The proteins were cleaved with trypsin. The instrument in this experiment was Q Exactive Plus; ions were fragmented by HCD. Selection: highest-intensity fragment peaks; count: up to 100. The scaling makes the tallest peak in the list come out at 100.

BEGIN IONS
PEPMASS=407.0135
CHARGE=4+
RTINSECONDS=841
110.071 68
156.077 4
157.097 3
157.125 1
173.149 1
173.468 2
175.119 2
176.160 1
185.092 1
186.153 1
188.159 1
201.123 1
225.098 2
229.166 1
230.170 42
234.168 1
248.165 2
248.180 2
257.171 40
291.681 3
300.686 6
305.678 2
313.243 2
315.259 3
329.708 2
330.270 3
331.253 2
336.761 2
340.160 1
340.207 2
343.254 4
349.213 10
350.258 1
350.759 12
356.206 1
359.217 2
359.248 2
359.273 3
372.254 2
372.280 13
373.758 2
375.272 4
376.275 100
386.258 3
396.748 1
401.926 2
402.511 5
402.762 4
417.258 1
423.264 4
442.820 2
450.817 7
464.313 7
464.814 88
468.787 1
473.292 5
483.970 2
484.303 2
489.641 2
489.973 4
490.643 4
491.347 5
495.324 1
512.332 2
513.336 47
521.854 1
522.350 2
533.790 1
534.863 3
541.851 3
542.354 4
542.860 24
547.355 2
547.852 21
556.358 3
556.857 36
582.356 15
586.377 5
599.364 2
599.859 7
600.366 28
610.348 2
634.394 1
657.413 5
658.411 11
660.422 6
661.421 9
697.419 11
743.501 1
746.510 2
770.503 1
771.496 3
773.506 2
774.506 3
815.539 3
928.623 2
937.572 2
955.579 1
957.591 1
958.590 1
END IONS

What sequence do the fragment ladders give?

The precursor is at m/z 407.0135, its charge is 4+, and its neutral mass is 1624.025 Da.

Series: y; read from: C-terminus; start: water plus a proton (19.018):
y1 376.275: +357.257 = K(+229.16)
y2 513.336: +137.061 = H
y3 600.366: +87.030 = S
y4 697.419: +97.053 = P
From the last y ion up to MH+: 927.61 = unidentified residues

b series (read from the N-terminus; start 1.007, a proton):
b1 343.254: +342.247 = L/I with the terminal +229.16
b3 815.539: +472.285 = a gap that could be D + K(+229.16)
b4 928.623: +113.084 = L/I

Partial sequence: [TMT6plex]-L[472.285 Da]LPSHK[TMT6plex]. L stands for leucine or isoleucine, which have the same mass.

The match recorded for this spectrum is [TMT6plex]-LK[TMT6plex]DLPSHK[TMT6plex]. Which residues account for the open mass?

472.285 = K[TMT6plex]D (calculated 472.285)
Its calculated mass is 1624.028 Da, and the precursor gives 1624.025.

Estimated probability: 0.99
What each peak is: 110.071: immonium H, 157.097: internal PS-CO, 185.092: internal PS, 225.098: internal SH, 230.170: cleaved tag, 257.171: y2++, 291.681: y3-H2O++, 300.686: y3++, 315.259: a1+, 340.207: y4-H2O++, 343.254: b1+, 349.213: y4++, 350.759: b2++, 359.248: y1-NH3+, 376.275: y1+, 396.748: y5-H2O++, 402.511: parent-H2O++++, 402.762: parent-H2O++++ isotope, 417.258: b7+++, 464.814: b4++, 473.292: internal K[TMT6plex]D, 495.324: y2-H2O+, 513.336: y2+, 547.852: b6-H2O++, 556.857: b6++, 582.356: y3-H2O+, 586.377: internal K[TMT6plex]DL, 600.366: y3+, 697.419: y4+, 815.539: b3+, 928.623: b4+